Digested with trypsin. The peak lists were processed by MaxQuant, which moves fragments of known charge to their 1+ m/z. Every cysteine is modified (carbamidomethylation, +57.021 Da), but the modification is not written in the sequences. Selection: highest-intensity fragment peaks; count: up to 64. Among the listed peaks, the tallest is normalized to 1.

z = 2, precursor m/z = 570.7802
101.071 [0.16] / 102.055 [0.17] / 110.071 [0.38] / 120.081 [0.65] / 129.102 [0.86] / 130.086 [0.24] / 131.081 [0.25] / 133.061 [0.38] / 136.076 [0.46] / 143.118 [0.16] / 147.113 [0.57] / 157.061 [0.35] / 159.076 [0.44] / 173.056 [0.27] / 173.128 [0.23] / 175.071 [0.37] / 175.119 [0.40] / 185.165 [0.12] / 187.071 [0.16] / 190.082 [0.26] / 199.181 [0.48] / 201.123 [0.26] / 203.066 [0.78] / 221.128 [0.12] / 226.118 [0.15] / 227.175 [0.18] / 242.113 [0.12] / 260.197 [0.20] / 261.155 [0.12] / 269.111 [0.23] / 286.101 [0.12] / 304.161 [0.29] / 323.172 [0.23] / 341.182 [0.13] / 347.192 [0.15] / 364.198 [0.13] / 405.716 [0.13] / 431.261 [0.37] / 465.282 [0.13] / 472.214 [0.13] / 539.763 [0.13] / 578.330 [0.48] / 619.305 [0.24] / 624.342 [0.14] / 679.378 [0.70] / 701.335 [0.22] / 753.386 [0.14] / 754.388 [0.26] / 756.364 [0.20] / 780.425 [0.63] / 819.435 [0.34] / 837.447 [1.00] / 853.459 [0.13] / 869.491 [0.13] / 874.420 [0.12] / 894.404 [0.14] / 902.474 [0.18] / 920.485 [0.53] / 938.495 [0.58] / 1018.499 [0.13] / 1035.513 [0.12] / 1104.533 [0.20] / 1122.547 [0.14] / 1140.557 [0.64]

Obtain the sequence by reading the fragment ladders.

A precursor at m/z 570.7802 with charge 2+ means a neutral mass of 1139.546 Da.

From a start of water plus a proton (19.018), the y ions read from the C-terminal end:
y1 147.113: +128.095 = K
y2 260.197: +113.084 = L/I
y4 431.261: +171.064 = a gap that could be G + N
y5 578.330: +147.069 = F
y6 679.378: +101.048 = T
y7 780.425: +101.047 = T
y8 837.447: +57.022 = G
y9 938.495: +101.048 = T
Gap from the last y ion to MH+: 202.06 = a gap that could be A + M, or D + S

What the steps support is <202.06>TGTTF<171.064>LK; they leave the rest open. L is written for L/I.

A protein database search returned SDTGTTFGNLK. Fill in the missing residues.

202.06 = SD (calculated 202.059)
171.064 = GN (calculated 171.064)
Total: 1139.546 Da calculated, 1139.546 Da from the precursor.

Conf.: 0.99
Peaks accounted for: 120.081 = F immonium; 129.102 = y1-18; 130.086 = y1-17; 131.081 = int. TG-28; 147.113 = y1; 159.076 = int. TG; 175.071 = a2; 203.066 = b2; 260.197 = y2; 286.101 = b3-18; 431.261 = y4; 578.330 = y5; 679.378 = y6; 780.425 = y7; 819.435 = y8-18; 837.447 = y8; 920.485 = y9-18; 938.495 = y9; 1035.513 = y10-18; 1140.557 = p